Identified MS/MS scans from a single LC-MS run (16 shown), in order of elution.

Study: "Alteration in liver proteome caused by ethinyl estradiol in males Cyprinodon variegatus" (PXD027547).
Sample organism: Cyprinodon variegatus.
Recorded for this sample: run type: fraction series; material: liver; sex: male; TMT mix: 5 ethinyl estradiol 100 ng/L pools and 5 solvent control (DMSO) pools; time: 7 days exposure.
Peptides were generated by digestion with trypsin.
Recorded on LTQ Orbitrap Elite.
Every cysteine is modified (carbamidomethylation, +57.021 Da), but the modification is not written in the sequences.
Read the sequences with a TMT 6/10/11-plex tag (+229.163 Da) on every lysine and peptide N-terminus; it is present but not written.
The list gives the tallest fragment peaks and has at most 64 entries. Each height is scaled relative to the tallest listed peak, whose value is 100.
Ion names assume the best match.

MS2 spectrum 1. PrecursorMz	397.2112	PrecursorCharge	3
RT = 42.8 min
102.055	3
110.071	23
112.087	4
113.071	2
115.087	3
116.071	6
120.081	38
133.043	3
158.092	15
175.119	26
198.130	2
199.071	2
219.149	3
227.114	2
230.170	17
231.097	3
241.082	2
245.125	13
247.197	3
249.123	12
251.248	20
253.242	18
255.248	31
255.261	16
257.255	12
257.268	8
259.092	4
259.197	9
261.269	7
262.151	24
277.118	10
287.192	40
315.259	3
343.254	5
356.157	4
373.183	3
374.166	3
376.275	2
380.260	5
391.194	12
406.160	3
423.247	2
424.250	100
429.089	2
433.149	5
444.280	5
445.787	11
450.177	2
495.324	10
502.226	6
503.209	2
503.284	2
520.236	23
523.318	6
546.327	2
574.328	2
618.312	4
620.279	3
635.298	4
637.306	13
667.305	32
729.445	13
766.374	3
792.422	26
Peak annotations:
175.119: y1 +R
262.151: y2 +S
391.194: y3 +E
520.236: y4 +E
667.305: y5 +F
766.374: y6 +V
287.192: b1 +G
424.250: b2 +H
523.318: b3 +V
158.092: y1-NH3
245.125: y2-NH3
373.183: y3-H2O
374.166: y3-NH3
502.226: y4-H2O
503.209: y4-NH3
259.197: a1
495.324: a3
231.097: EE-CO internal
241.082: EE-H2O internal
249.123: FE-CO internal
259.092: EE internal
277.118: FE internal
406.160: FEE internal
102.055: immonium E
110.071: immonium H
112.087: immonium R-NH3
120.081: immonium F
230.170: cleaved tag
Top candidate: GHVFEESR (very high, 99%)

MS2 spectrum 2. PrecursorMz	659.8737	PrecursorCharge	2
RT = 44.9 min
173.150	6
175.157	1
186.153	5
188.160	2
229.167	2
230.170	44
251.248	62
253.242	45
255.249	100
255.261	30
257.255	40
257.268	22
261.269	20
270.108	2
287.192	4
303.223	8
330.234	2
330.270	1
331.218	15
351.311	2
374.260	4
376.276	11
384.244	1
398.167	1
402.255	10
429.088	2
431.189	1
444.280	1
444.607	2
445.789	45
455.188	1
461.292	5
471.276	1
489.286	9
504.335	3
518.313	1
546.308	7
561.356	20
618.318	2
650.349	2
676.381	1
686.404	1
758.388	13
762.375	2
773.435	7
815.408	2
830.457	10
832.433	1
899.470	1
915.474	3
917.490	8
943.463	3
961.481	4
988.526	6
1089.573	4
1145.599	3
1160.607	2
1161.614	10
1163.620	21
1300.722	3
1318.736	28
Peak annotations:
376.276: y1 +K
504.335: y2 +Q
561.356: y3 +G
676.381: y4 +D
773.435: y5 +P
830.457: y6 +G
917.490: y7 +S
988.526: y8 +A
331.218: b1 +T
402.255: b2 +A
489.286: b3 +S
546.308: b4 +G
758.388: b6 +PD
815.408: b7 +G
943.463: b8 +Q
899.470: y7-H2O
384.244: b2-H2O
471.276: b3-H2O
303.223: a1
374.260: a2
461.292: a3
518.313: a4
915.474: a8
1318.736: parent
270.108: GPD internal
398.167: PDGQ internal
230.170: cleaved tag
Top candidate: TASGPDGQK (very high, 99%)

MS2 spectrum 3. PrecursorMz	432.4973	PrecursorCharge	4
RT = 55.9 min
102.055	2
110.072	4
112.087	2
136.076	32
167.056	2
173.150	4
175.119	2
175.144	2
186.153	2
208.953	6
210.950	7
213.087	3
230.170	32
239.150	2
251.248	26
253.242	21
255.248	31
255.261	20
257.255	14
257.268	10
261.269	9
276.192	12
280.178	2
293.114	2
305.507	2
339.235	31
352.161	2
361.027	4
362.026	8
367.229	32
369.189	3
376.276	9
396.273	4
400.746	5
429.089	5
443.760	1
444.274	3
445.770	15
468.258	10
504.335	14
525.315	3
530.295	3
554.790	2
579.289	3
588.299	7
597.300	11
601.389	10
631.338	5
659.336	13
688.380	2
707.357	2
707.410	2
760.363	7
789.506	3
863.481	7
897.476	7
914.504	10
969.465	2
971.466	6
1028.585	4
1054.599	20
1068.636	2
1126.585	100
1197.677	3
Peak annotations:
376.276: y1 +K
504.335: y3 +AG
601.389: y4 +P
1068.636: y8
1197.677: y9 +E
367.229: b1 +H
530.295: b2 +Y
659.336: b3 +E
914.504: b5 +VR
305.507: b5^3
1126.585: b7 +PD
897.476: b5-NH3
554.790: b7-H2O^2
339.235: a1
631.338: a3
213.087: PD internal
293.114: YE internal
369.189: RPD internal
468.258: VRPD internal
102.055: immonium E
110.072: immonium H
112.087: immonium R-NH3
136.076: immonium Y
230.170: cleaved tag
Top candidate: HYEVRPDPAGK (very high, 99%)

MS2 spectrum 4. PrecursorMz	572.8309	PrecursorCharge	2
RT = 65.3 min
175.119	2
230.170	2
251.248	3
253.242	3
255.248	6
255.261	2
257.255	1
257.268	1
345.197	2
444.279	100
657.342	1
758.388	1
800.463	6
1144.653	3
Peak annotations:
175.119: y1 +R
800.463: y7
345.197: b1 +D
657.342: b4 +PSQ
758.388: b5 +T
1144.653: parent
230.170: cleaved tag
Top candidate: DPSQTIVR (high, 90%)

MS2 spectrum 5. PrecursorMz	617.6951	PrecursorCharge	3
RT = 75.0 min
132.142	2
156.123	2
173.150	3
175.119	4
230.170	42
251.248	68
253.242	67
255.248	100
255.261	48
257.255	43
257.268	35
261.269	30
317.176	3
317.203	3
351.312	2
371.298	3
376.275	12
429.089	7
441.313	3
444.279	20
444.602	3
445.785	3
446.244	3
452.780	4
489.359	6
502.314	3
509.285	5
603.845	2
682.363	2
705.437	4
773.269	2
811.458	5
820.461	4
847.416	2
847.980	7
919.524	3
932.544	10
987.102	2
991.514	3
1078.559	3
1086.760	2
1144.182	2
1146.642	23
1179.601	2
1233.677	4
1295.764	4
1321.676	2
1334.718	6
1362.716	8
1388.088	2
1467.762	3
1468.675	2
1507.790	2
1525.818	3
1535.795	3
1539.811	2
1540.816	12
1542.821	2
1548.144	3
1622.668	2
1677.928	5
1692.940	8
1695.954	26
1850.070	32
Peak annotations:
376.275: y1 +K
489.359: y2 +L
705.437: y4 +SE
820.461: y5 +D
919.524: y6 +V
317.203: b1 +S
446.244: b2 +E
932.544: b4 +KE
1146.642: b6 +VD
1233.677: b7 +S
1362.716: b8 +E
1334.718: a8
230.170: cleaved tag
Top candidate: SEKEVDSELK (high, 90%)

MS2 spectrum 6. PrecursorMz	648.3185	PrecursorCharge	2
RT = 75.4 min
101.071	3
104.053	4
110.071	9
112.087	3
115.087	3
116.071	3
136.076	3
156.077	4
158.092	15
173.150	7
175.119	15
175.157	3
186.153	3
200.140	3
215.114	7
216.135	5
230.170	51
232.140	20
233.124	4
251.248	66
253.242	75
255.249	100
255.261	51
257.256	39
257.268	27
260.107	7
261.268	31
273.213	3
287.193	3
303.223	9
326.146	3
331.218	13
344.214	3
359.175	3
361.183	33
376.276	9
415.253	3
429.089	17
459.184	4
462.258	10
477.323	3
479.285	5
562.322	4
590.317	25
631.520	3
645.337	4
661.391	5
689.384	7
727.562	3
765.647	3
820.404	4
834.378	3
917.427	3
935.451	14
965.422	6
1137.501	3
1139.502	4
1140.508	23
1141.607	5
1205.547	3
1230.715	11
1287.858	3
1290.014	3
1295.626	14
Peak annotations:
175.119: y1 +R
232.140: y2 +G
361.183: y3 +E
834.378: y7
965.422: y8 +M
331.218: b1 +T
462.258: b2 +M
590.317: b3 +Q
689.384: b4 +V
935.451: b6 +MD
158.092: y1-NH3
215.114: y2-NH3
459.184: y4-NH3
303.223: a1
562.322: a3
661.391: a4
1295.626: parent
359.175: MQV internal
101.071: immonium Q
104.053: immonium M
112.087: immonium R-NH3
230.170: cleaved tag
Top candidate: TMQVMDEGR (very high, 99%)

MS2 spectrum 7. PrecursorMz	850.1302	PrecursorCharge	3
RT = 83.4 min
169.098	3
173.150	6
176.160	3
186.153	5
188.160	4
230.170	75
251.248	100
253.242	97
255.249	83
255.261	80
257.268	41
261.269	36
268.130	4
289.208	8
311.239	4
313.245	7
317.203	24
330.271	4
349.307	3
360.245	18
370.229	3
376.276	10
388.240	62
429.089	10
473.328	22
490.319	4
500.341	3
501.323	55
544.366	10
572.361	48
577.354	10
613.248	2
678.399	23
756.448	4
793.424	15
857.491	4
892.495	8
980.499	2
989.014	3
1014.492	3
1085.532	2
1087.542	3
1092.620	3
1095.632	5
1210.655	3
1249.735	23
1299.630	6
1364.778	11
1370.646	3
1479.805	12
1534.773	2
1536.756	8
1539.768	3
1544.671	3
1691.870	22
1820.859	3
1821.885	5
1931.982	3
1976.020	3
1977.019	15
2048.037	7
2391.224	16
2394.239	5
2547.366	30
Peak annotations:
376.276: y1 +K
490.319: y2 +N
577.354: y3 +S
678.399: y4 +T
793.424: y5 +D
892.495: y6 +V
1364.778: y8 +DK
1479.805: y9 +D
1977.019: y14
989.014: y14^2
317.203: b1 +S
388.240: b2 +A
501.323: b3 +I
572.361: b4 +A
756.448: b6 +PS
857.491: b7 +T
1299.630: b11
980.499: y14-NH3^2
370.229: b2-H2O
289.208: a1
360.245: a2
473.328: a3
544.366: a4
613.248: PSTPDD internal
230.170: cleaved tag
Top candidate: SAIAPSTPDDDKVDTSNK (very high, 99%)

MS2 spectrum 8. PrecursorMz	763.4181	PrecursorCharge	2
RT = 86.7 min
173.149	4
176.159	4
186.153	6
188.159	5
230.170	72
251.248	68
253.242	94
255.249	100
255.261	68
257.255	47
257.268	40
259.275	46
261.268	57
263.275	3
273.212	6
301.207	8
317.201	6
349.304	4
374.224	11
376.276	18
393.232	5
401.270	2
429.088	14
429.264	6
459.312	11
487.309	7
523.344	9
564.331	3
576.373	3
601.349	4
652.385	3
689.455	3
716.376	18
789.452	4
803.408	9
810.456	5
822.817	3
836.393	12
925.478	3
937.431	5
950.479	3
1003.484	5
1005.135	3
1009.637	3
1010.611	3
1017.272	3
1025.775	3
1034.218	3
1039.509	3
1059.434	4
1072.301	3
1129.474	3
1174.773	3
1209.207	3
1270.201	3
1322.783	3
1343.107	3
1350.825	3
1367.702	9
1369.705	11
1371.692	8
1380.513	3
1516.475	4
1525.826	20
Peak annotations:
376.276: y1 +K
523.344: y2 +F
652.385: y3 +E
810.456: y5 +SA
925.478: y6 +D
1039.509: y7 +N
317.201: b1 +S
374.224: b2 +G
487.309: b3 +I
601.349: b4 +N
716.376: b5 +D
803.408: b6 +S
1003.484: b8 +AE
459.312: a3
1525.826: parent
230.170: cleaved tag
Top candidate: SGINDSAEFK (high, 90%)

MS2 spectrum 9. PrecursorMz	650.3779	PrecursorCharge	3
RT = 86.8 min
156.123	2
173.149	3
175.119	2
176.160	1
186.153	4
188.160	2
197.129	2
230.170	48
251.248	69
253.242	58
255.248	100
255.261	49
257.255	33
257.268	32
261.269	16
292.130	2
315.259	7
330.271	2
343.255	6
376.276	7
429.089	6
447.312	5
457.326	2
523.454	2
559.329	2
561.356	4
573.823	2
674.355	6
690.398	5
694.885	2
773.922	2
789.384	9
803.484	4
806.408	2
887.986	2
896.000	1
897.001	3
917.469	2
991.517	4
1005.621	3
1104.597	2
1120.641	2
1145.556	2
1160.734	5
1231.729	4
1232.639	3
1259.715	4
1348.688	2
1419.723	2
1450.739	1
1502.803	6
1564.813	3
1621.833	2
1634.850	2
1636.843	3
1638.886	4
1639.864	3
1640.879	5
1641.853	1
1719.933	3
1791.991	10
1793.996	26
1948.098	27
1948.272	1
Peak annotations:
376.276: y1 +K
447.312: y2 +A
561.356: y3 +N
690.398: y4 +E
803.484: y5 +L
1160.734: y6 +K
343.255: b1 +L
559.329: b3 +SE
674.355: b4 +D
789.384: b5 +D
573.823: b6^2 +K
1259.715: b7 +L
694.885: b8^2 +E
1502.803: b9 +N
315.259: a1
1231.729: a7
230.170: cleaved tag
Top candidate: LSEDDKLENAK (high, 90%)

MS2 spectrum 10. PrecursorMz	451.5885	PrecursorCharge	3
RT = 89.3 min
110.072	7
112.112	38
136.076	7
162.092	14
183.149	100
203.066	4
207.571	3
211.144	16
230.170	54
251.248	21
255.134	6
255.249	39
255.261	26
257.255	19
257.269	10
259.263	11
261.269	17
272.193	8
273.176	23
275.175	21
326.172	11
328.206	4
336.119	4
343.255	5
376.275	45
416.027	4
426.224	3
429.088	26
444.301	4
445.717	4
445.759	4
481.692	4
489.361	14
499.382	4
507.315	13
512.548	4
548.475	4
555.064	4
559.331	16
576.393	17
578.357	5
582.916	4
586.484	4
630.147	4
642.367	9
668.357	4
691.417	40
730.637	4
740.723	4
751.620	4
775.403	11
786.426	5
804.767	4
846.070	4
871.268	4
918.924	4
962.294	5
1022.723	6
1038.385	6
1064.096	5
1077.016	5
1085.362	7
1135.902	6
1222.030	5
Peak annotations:
376.275: y1 +K
507.315: y2 +M
578.357: y3 +A
343.255: b1 +L
444.301: b2 +T
559.331: b3 +D
775.403: b5 +TD
642.367: b4-H2O
230.170: cleaved tag
Top candidate: LTDTDAMK (high, 90%)

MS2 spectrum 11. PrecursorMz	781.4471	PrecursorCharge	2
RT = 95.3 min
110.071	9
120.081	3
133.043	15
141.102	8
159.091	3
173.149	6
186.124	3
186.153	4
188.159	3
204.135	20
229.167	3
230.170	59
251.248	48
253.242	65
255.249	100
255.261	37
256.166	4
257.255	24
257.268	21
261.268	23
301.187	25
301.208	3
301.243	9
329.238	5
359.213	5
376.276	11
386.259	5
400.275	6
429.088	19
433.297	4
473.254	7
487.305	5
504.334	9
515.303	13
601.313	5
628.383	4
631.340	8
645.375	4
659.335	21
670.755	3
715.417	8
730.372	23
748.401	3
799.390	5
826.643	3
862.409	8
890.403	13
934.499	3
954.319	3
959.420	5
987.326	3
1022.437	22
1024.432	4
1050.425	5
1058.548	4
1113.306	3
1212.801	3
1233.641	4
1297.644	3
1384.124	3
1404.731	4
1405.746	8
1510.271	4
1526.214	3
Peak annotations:
376.276: y1 +K
504.334: y2 +Q
748.401: y4 +ED
934.499: y6 +SV
1233.641: y9 +GEL
329.238: b1 +V
386.259: b2 +G
515.303: b3 +E
628.383: b4 +L
715.417: b5 +S
1058.548: b8 +VED
301.243: a1
487.305: a3
230.170: cleaved tag
Top candidate: VGELSVEDQK (high, 90%)

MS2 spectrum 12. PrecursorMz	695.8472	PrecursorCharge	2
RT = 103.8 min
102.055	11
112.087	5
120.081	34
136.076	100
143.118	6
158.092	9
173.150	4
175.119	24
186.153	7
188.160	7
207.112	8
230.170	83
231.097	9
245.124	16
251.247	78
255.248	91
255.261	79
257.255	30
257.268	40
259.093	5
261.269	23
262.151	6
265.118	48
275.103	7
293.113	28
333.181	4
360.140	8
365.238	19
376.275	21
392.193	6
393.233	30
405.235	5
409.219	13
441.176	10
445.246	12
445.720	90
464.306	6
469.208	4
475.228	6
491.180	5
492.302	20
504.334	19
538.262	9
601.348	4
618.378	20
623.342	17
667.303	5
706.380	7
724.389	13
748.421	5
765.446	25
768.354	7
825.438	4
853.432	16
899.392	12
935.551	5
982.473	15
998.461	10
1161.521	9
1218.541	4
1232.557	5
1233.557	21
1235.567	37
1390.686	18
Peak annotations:
175.119: y1 +R
262.151: y2 +S
409.219: y3 +F
538.262: y4 +E
667.303: y5 +E
768.354: y6 +T
899.392: y7 +M
998.461: y8 +V
393.233: b1 +Y
492.302: b2 +V
623.342: b3 +M
724.389: b4 +T
853.432: b5 +E
982.473: b6 +E
158.092: y1-NH3
245.124: y2-NH3
392.193: y3-NH3
706.380: b4-H2O
365.238: a1
464.306: a2
825.438: a5
1390.686: parent
360.140: TEE internal
491.180: MTEE internal
102.055: immonium E
112.087: immonium R-NH3
120.081: immonium F
136.076: immonium Y
230.170: cleaved tag
Top candidate: YVMTEEFSR (very high, 99%)

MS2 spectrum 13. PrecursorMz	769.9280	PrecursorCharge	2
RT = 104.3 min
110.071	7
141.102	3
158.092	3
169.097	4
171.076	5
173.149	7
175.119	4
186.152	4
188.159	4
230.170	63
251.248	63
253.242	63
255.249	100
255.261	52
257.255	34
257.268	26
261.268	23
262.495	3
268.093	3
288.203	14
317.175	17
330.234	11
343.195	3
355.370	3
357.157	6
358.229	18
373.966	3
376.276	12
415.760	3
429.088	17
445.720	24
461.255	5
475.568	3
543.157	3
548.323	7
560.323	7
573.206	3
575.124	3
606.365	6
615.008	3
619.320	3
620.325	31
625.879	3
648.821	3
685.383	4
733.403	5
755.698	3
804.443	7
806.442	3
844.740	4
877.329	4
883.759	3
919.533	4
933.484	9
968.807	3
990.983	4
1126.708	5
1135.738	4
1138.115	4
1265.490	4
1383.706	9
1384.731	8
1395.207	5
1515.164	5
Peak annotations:
376.276: y1 +K
606.365: y3 +ET
806.442: y5 +AE
919.533: y6 +L
358.229: b1 +Q
620.325: b3 +FD
733.403: b4 +L
804.443: b5 +A
933.484: b6 +E
330.234: a1
230.170: cleaved tag
Top candidate: QFDLAEETK (high, 90%)

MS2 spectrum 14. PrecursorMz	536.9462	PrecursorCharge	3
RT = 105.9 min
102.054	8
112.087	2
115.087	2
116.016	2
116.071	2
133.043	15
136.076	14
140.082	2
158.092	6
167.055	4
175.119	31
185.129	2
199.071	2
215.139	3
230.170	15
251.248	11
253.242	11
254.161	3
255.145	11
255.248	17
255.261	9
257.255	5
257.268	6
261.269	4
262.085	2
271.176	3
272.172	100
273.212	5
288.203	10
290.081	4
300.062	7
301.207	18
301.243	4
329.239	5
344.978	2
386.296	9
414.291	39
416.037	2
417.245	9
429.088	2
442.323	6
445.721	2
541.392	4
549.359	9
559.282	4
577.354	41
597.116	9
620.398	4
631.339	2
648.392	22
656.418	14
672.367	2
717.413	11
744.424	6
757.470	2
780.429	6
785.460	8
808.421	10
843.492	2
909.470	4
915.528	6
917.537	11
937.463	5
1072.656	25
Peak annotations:
175.119: y1 +R
272.172: y2 +P
559.282: y5 +TAD
672.367: y6 +L
301.207: b1 +A
414.291: b2 +L
577.354: b3 +Y
648.392: b4 +A
808.421: b5 +C
937.463: b6 +E
158.092: y1-NH3
254.161: y2-H2O
255.145: y2-NH3
273.212: a1
386.296: a2
549.359: a3
620.398: a4
780.429: a5
909.470: a6
215.139: LT internal
262.085: CE-CO internal
290.081: CE internal
102.054: immonium E
112.087: immonium R-NH3
133.043: immonium C(cam)
136.076: immonium Y
230.170: cleaved tag
Top candidate: ALYACELTADPR (very high, 99%)

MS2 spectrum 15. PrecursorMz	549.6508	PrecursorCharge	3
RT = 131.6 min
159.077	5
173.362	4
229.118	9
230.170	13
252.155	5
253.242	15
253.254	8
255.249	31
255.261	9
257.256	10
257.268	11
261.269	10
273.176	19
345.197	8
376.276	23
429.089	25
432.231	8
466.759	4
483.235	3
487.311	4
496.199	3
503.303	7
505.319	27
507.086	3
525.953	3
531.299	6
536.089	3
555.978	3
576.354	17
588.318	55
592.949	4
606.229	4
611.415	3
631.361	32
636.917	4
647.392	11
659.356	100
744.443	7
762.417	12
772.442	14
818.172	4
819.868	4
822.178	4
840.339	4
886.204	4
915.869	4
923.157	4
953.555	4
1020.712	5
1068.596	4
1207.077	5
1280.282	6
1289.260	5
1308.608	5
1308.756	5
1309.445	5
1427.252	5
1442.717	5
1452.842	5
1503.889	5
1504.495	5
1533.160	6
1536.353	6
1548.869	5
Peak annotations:
376.276: y1 +K
505.319: y2 +E
576.354: y3 +A
647.392: y4 +A
762.417: y5 +D
345.197: b1 +D
432.231: b2 +S
531.299: b3 +V
588.318: b4 +G
659.356: b5 +A
772.442: b6 +I
487.311: y2-H2O
503.303: a3
631.361: a5
744.443: a6
229.118: LD internal
230.170: cleaved tag
Top candidate: DSVGAILDAAEK (very high, 99%)

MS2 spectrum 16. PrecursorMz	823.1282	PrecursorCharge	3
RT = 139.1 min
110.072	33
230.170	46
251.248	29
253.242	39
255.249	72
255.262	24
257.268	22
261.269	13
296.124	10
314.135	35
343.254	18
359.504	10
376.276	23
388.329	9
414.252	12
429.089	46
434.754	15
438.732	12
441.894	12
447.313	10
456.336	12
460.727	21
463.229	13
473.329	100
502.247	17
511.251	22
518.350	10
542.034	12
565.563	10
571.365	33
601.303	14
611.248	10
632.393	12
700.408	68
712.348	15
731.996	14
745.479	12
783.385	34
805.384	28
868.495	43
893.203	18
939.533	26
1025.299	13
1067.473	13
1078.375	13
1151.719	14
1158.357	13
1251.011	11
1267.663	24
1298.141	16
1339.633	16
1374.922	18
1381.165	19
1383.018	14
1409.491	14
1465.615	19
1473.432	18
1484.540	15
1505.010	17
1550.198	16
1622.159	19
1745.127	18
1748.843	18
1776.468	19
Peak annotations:
376.276: y1 +K
473.329: y2 +P
343.254: b1 +L
456.336: b2 +L
571.365: b3 +D
700.408: b4 +E
868.495: b6 +PA
939.533: b7 +A
1267.663: b11
296.124: PTD-H2O internal
314.135: PTD internal
230.170: cleaved tag
Top candidate: LLDEPAAEAGAPTDVTTLPK (high, 90%)